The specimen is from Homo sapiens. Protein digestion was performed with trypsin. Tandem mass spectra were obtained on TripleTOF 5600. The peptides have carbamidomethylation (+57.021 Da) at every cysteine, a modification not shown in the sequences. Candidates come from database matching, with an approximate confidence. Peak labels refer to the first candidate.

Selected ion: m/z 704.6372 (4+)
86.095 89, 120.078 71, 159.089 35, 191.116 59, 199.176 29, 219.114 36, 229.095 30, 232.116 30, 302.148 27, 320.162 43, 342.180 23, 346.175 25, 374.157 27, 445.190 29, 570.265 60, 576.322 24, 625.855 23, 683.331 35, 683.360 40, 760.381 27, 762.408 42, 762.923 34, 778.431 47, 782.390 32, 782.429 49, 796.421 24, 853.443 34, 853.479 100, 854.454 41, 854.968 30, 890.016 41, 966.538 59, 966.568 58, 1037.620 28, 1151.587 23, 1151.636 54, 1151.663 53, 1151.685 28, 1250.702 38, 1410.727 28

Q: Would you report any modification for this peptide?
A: Negative.

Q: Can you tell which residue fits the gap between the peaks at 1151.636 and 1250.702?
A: A residue mass of 99.068, that of valine (V), matches the observed gap of 99.066.

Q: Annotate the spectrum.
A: 86.095 is imm. L/I; 120.078 is imm. F; 191.116 is a(2); 219.114 is b(2); 302.148 is b(3)-H2O; 320.162 is b(3); 342.180 is y(5)²⁺; 445.190 is internal CVNA; 570.265 is y(4); 576.322 is y(10)²⁺; 625.855 is y(11)²⁺; 683.331 is b(6); 683.360 is y(5); 762.408 is y(13)²⁺; 778.431 is b(7)-H2O; 782.429 is y(6); 796.421 is b(7); 853.443 is y(7); 854.454 is y(15)²⁺; 966.538 is y(8); 1151.636 is y(10); 1250.702 is y(11); 1410.727 is y(12)

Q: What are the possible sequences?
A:
1. AFTLYSLLQAALLCVNAIAVLHEER [firm, 99%]